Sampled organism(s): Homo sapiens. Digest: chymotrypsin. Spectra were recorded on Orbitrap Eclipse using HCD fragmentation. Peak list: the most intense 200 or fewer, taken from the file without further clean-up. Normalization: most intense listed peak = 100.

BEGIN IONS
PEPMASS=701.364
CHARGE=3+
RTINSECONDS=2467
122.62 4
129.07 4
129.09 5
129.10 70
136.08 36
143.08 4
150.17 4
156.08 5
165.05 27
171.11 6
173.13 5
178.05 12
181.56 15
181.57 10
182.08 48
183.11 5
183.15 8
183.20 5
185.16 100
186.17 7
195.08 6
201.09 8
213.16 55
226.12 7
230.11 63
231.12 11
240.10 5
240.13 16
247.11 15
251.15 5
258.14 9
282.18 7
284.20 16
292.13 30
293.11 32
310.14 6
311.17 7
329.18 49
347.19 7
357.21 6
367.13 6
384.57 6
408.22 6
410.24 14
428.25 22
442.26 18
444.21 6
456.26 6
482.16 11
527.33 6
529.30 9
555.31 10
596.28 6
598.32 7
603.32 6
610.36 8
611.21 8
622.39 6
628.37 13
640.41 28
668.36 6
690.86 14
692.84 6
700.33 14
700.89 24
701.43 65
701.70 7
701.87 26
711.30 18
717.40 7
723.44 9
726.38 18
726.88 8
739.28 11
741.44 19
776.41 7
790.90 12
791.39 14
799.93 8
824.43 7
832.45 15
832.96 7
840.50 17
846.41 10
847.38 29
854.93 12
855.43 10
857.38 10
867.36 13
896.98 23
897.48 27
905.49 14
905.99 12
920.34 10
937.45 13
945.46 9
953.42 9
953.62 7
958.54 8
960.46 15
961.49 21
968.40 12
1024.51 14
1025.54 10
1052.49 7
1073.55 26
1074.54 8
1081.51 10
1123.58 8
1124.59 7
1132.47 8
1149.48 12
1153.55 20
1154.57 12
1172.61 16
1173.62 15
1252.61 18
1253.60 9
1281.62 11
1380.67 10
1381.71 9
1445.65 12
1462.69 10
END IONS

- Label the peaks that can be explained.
  182.08 = y1 | 310.14 = y2 | 920.34 = y7 | 1149.48 = y9 | 1462.69 = y12 | 945.46 = y16++ | 213.16 = b2 | 284.20 = b3 | 640.41 = b6 | 741.44 = b7 | 832.45 = b15++ | 896.98 = b16++ | 292.13 = y2-H2O | 293.11 = y2-NH3 | 1132.47 = y9-NH3 | 1445.65 = y12-NH3 | 622.39 = b6-H2O | 723.44 = b7-H2O | 185.16 = a2 | 311.17 = int(AEK-H2O) | 329.18 = int(AEK) | 357.21 = int(EKV) | 367.13 = int(HND) | 428.25 = int(VAEK) | 482.16 = int(HNDD) | 136.08 = immonium Y | 186.17 = a2 M+1 | 897.48 = b16++ M+1

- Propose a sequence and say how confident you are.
  LVAEKVTVITKHNDDEQY
Probability: 99%
Not ruled out: none close